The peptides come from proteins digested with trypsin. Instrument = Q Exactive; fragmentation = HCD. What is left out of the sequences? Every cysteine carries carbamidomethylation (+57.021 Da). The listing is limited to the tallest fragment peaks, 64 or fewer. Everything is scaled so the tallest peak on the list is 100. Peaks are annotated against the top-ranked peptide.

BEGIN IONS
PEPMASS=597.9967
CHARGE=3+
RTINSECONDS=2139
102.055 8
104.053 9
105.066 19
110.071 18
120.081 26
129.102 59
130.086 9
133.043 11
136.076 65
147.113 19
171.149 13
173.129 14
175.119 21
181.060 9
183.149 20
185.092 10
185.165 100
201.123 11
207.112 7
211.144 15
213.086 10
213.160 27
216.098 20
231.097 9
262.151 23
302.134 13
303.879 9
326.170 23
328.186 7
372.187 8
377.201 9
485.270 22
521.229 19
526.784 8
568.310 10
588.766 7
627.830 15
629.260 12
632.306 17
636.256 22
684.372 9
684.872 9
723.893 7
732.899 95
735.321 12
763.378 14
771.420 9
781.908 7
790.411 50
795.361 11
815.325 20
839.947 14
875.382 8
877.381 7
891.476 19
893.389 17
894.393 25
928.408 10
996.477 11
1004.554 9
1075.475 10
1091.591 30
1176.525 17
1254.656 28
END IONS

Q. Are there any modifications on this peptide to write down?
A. No, none.

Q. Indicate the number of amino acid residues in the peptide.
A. It contains 15 residues.

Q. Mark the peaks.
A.
- y1 +K, 147.113
- y3 +TE, 377.201
- y6 +EKE, 763.378
- y7 +K, 891.476
- y8 +I, 1004.554
- y9 +S, 1091.591
- y10 +Y, 1254.656
- y10++, 627.830
- y11++ +L, 684.372
- y12++ +P, 732.899
- y13++ +D, 790.411
- y14++ +V, 839.947
- b2 +LV, 213.160
- b3 +D, 328.186
- y1-H2O, 129.102
- y1-NH3, 130.086
- y12-H2O++, 723.893
- a2, 185.165
- internal SI-CO, 173.129
- internal PL-CO, 183.149
- internal DP-CO, 185.092
- internal SI, 201.123
- internal PL, 211.144
- internal DP, 213.086
- internal ET, 231.097
- internal DPL, 326.170
- immonium E, 102.055
- immonium Y, 136.076
- y11++ 13C, 684.872

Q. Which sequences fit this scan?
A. LVDPLYSIKEKETEK 99%
Probably co-isolated: KGADIM(+15.99)YTGTVDCWR/3 at m/z 596.94, with y1 175.119, b4 372.187, b5 485.270, y3 521.229, b6 632.306, y4 636.256, y5 735.321, y7 893.389